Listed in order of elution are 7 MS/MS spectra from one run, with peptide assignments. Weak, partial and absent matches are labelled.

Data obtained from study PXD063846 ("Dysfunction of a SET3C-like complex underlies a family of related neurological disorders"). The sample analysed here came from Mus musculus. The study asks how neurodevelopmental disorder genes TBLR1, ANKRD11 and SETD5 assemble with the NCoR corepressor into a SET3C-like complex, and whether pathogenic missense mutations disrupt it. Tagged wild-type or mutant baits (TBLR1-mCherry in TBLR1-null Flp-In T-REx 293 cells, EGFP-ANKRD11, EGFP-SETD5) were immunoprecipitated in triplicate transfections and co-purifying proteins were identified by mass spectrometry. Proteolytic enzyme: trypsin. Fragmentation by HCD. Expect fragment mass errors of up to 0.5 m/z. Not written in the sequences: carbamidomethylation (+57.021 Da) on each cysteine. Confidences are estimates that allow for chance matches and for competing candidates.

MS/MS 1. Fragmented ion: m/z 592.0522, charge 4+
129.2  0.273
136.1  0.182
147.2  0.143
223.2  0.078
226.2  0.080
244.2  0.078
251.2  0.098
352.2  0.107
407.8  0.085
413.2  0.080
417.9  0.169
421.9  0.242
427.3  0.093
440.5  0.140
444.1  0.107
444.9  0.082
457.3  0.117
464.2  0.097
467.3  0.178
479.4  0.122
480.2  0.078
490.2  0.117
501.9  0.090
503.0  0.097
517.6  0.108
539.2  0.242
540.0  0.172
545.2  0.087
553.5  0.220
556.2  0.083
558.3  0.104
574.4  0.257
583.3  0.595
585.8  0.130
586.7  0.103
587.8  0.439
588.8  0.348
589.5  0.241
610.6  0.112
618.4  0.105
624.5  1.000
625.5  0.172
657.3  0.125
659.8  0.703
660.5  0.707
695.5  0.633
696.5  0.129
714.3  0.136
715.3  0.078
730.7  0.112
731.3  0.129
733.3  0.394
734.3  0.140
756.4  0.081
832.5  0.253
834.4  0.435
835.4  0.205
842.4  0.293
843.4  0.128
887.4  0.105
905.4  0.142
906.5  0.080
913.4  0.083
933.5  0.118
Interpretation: DKLAQQHAAAAAAAAAATN(+0.98)QQGSAK
Conf.: 85%
Close rivals: DKLAQQHAAAAAAAAAATNQ(+0.98)QGSAK - 10%
Monoisotopic mass: 2364.1782 Da; Taxon: Mus musculus
Ion assignments (best match):
624.5	b_13^2+
659.8	b_14^2+
695.5	b_15^2+
583.3	b_19^3+
587.8	precursor-H2O^4+
834.4	y_8
733.3	y_7
129.2	y_1-H2O
553.5	b_11^2+
835.4	y_8 M+1
417.9	y_8^2+
147.2	y_1
905.4	y_9 or y_20^2+
734.3	y_7 M+1
490.2	y_5
887.4	y_9-H2O
618.4	y_6
556.2	b_5
226.2	b_2-H2O
244.2	b_2

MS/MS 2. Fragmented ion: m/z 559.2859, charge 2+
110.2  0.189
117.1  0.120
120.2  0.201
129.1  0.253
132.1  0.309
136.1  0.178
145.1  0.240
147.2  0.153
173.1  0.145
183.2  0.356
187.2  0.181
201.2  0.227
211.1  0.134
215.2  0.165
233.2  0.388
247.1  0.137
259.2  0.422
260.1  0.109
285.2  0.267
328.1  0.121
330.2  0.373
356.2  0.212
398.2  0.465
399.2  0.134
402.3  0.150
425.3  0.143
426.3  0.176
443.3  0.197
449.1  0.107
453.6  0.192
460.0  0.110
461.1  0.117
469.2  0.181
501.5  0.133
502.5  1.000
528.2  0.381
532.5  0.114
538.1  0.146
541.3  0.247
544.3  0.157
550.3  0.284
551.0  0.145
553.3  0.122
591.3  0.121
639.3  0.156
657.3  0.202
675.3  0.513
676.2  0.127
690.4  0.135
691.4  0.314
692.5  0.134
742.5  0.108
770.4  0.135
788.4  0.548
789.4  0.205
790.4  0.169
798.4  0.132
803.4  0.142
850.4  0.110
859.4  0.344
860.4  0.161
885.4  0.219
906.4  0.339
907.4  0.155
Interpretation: SGNALFHASTL
Conf.: 99%
Close rivals: n/a
Monoisotopic mass: 1116.5564 Da; Taxon: Mus musculus
Ion assignments:
788.4	y_7
675.3	y_6
259.2	b_3
233.2	y_2
528.2	y_5
330.2	b_4
859.4	y_8
132.1	y_1
550.3	precursor-H2O^2+
145.1	b_2
885.4	b_9
789.4	y_7 M+1
657.3	y_6-H2O
120.2	imm(F)
443.3	b_5
110.2	imm(H)
215.2	y_2-H2O
860.4	y_8 M+1
770.4	y_7-H2O or a_8
798.4	b_8
676.2	y_6 M+1
117.1	a_2

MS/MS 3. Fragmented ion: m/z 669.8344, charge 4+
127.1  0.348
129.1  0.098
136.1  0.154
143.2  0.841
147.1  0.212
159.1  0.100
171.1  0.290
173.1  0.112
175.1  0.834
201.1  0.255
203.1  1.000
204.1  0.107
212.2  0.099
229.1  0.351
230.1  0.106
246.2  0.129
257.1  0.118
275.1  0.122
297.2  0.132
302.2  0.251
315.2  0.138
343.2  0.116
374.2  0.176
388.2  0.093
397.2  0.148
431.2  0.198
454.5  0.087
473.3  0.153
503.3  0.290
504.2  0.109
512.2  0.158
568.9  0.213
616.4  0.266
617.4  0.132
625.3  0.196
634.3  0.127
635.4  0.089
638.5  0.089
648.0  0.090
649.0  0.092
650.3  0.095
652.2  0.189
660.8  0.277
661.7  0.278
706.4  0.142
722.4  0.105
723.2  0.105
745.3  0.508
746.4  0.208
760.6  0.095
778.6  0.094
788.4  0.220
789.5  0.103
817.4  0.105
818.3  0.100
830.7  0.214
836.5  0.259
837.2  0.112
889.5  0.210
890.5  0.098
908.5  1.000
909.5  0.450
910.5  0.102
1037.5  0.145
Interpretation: MAAAAALSGAGAPPAGGGAGGGGSPPGGWAVAR at M+1
Conf.: 45%
Close rivals: FSKVEDMAELTCLNEASVLHNLR - 15%
Ion assignments (best match):
203.1	b_2
175.1	y_1
745.3	b_20-H2O^2+
229.1	y_2-NH3
1037.5	b_28^2+ or y_11-NH3
246.2	y_2
159.1	imm(W)
649.0	y_15^2+

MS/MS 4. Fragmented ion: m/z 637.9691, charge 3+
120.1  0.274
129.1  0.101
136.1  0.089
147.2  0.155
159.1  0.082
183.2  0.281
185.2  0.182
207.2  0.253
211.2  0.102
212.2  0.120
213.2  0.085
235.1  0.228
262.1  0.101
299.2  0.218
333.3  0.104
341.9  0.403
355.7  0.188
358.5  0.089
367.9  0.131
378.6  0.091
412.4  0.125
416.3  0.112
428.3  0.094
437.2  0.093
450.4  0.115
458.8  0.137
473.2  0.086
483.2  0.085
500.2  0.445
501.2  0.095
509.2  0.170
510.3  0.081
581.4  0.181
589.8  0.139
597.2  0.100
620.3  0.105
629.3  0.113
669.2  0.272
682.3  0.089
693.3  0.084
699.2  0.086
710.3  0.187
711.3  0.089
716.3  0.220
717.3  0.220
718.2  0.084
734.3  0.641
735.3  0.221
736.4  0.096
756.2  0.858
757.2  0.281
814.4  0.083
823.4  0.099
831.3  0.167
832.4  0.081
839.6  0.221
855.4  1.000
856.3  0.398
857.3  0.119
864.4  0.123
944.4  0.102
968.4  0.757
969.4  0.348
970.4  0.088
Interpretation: FSPNSSNPIIVSCGW(+3.99)DK
Conf.: 85%
Close rivals: n/a
Monoisotopic mass: 1910.8833 Da; Taxon: Mus musculus
Ion assignments:
855.4	y_7
756.2	y_6
968.4	y_8
734.3	b_7
856.3	y_7 M+1
969.4	y_8 M+1
757.2	y_6 M+1
120.1	imm(F)
669.2	y_5
207.2	a_2
235.1	b_2
839.6	y_15^2+
735.3	b_7 M+1
716.3	b_7-H2O
717.3	b_7-NH3
509.2	y_4
831.3	b_8
147.2	y_1
589.8	y_10^2+
416.3	b_8^2+
620.3	b_6
944.4	b_9
262.1	y_2
129.1	y_1-H2O
718.2	b_7-NH3 M+1
832.4	b_8 M+1

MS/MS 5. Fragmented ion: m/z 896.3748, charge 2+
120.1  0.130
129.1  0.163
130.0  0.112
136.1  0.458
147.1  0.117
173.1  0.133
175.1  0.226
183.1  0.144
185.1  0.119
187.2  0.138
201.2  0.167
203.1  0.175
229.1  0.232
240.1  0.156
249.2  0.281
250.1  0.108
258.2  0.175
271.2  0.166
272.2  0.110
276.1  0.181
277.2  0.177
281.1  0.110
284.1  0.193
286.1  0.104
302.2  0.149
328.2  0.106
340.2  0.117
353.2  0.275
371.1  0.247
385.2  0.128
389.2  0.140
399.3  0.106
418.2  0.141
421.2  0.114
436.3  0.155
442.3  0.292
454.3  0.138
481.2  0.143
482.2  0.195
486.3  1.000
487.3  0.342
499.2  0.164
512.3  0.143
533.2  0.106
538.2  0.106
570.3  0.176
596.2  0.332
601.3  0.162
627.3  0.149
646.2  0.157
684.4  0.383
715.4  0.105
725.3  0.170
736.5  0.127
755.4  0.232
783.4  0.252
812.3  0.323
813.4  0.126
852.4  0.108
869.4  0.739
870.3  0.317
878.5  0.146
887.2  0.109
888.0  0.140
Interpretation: LDVGNFSW(+3.99)GSECCTR
Conf.: 90%
Close rivals: n/a
Monoisotopic mass: 1790.7352 Da; Taxon: Mus musculus
Ion assignments:
869.4	y_7
596.2	y_4
812.3	y_6
870.3	y_7 M+1
229.1	b_2
175.1	y_1
482.2	b_5-NH3
276.1	y_2
725.3	y_5
201.2	a_2
499.2	b_5
646.2	b_6
436.3	y_3
481.2	b_5-H2O
418.2	y_3-H2O
120.1	imm(F)
385.2	b_4
813.4	y_6 M+1
328.2	b_3
715.4	b_7-H2O

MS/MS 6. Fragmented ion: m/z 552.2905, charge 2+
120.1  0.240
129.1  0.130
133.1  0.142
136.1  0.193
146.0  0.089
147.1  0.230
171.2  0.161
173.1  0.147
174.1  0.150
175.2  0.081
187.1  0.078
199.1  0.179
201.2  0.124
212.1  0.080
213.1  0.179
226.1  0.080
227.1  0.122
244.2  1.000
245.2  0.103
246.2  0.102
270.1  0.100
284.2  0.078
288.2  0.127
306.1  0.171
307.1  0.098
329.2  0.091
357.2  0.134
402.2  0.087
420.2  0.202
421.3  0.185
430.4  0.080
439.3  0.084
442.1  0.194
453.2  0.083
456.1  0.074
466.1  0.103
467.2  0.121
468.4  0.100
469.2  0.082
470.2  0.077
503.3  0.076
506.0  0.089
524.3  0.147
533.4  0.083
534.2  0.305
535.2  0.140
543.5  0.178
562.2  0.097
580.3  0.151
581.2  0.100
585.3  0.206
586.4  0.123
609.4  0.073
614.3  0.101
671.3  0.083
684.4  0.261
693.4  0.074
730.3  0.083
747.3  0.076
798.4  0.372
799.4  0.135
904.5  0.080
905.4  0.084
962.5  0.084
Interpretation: DW(+3.99)NVDLIPK
Conf.: 85%
Close rivals: n/a
Monoisotopic mass: 1102.5659 Da
Ion assignments:
244.2	y_2
798.4	y_7
684.4	y_6
147.1	y_1
585.3	y_5
420.2	b_3
543.5	precursor-H2O^2+
306.1	b_2
799.4	y_7 M+1
357.2	y_3
129.1	y_1-H2O
288.2	b_2-H2O
227.1	y_2-NH3
402.2	b_3-H2O
730.3	b_6-NH3
226.1	y_2-H2O
284.2	y_5-H2O^2+
747.3	b_6

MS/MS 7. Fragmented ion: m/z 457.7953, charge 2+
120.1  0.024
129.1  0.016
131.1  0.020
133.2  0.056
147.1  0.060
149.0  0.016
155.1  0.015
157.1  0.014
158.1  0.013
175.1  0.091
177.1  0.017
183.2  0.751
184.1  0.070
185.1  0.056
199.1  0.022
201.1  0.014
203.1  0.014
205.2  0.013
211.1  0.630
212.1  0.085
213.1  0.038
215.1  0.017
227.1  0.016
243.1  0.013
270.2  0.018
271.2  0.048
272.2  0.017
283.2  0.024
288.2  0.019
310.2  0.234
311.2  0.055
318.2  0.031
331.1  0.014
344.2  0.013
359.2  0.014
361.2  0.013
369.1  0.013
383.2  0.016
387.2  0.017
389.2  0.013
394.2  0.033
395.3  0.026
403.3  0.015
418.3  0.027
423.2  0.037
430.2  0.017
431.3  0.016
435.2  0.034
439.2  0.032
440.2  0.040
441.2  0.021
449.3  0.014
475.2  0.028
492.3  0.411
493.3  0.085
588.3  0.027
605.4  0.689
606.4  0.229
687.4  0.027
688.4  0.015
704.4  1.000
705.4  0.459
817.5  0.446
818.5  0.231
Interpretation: PLVLGFLR
Conf.: 99%
Close rivals: n/a
Monoisotopic mass: 913.5749 Da; Taxon: Mus musculus
Ion assignments:
704.4	y_6
183.2	a_2
605.4	y_5
211.1	b_2
705.4	y_6 M+1
817.5	y_7
492.3	y_4
310.2	b_3
818.5	y_7 M+1
606.4	y_5 M+1
175.1	y_1
493.3	y_4 M+1
271.2	y_2-NH3
423.2	b_4
435.2	y_3
475.2	y_4-NH3
588.3	y_5-NH3
418.3	y_3-NH3
687.4	y_6-NH3
120.1	imm(F)
688.4	y_6-NH3 M+1